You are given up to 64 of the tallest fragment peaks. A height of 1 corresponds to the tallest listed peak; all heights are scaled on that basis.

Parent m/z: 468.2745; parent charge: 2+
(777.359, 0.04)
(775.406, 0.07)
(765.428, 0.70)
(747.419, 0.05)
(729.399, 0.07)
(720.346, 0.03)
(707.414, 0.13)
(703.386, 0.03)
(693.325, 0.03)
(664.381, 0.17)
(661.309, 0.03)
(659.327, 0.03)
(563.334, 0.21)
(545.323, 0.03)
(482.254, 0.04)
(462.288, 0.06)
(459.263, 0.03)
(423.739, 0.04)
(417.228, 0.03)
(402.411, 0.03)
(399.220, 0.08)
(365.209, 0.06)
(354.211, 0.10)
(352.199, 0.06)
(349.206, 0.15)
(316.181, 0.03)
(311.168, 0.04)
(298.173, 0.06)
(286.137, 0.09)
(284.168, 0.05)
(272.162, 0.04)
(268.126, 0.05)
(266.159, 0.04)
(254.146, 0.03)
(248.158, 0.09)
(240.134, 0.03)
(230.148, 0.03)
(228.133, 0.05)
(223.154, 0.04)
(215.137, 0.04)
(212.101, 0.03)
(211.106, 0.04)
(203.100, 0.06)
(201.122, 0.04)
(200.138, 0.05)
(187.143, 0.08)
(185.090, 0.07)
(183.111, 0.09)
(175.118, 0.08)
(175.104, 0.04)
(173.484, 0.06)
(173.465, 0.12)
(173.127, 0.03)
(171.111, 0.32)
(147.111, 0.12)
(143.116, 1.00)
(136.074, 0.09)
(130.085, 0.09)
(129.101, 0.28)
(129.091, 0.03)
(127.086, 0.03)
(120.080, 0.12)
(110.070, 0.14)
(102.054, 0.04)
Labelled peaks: 129.101 -> y(1)-H2O; 130.085 -> y(1)-NH3; 143.116 -> a(2); 147.111 -> y(1); 171.111 -> b(2); 173.127 -> VT-CO internal; 183.111 -> VT-H2O internal; 185.090 -> TT-H2O internal; 187.143 -> TL-CO internal; 201.122 -> VT internal; 203.100 -> TT internal; 215.137 -> TL internal; 230.148 -> y(2)-H2O; 248.158 -> y(2); 254.146 -> b(3)-H2O; 298.173 -> TTL-H2O internal; 316.181 -> TTL internal; 349.206 -> y(3); 417.228 -> TTTL internal; 459.263 -> precursor-H2O++; 462.288 -> y(4); 545.323 -> y(5)-H2O; 563.334 -> y(5); 664.381 -> y(6); 747.419 -> y(7)-H2O; 765.428 -> y(7)
Best match: AVTTTLTTK
Posterior probability: 99%
Precursor mass error: +1.0 ppm
Intensity explained: 64%
Precursor neutral mass: 934.534 Da

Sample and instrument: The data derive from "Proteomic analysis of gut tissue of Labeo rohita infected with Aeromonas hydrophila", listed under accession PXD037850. organism=Labeo rohita. The sample: material: intestine tissue; treatment: vehicle (PBS injection); time: 48 hours post infection. Protease used: trypsin. Fragmentation was carried out by HCD, with Orbitrap Fusion as the instrument.